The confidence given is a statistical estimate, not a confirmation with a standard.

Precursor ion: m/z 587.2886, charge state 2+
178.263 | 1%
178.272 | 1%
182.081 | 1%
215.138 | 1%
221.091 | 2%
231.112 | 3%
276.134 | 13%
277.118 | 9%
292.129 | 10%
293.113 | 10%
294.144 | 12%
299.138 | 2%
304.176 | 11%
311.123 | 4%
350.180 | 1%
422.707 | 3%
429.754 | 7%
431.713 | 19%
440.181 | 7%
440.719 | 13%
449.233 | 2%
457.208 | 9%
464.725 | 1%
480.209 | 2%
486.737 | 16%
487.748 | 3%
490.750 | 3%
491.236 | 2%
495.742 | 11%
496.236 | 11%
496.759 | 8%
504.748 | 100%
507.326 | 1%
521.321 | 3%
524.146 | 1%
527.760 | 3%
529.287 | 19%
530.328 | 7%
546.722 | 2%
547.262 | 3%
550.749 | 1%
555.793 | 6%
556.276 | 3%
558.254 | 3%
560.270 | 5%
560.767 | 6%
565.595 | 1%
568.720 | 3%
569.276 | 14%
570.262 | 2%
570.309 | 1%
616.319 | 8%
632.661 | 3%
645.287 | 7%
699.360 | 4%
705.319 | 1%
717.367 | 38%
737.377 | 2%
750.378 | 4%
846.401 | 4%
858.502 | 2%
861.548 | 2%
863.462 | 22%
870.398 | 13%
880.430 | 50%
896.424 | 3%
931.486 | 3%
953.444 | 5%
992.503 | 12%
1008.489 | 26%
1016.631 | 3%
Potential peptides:
1. RFPQSTYQF	near certain, 99%
Molecular formula: C55H76N14O15 | Precursor error: +1.0 ppm | Cleavages seen: 6 of 8 | Precursor neutral mass: 1172.563 Da | Stretches of unproven order: R1-F2, P3-Q4
Peaks accounted for: 294.144 -> y2, 457.208 -> y3, 558.254 -> y4, 645.287 -> y5, 870.398 -> y7, 304.176 -> b2, 529.287 -> b4, 616.319 -> b5, 717.367 -> b6, 880.430 -> b7, 440.719 -> b7++, 1008.489 -> b8, 504.748 -> b8++, 276.134 -> y2-H2O, 277.118 -> y2-NH3, 440.181 -> y3-NH3, 699.360 -> b6-H2O, 350.180 -> b6-H2O++, 431.713 -> b7-H2O++, 495.742 -> b8-H2O++, 496.236 -> b8-NH3++, 292.129 -> int. YQ, 480.209 -> int. QSTY, 705.319 -> int. PQSTYQ

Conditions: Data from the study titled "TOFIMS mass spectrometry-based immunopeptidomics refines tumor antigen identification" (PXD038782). Sample from Homo sapiens. Sample conditions: extract: HLA ligand immunoaffinity purification; method: Orbitrap Fusion Lumos DDA. Protease: none. The data were collected using CID fragmentation.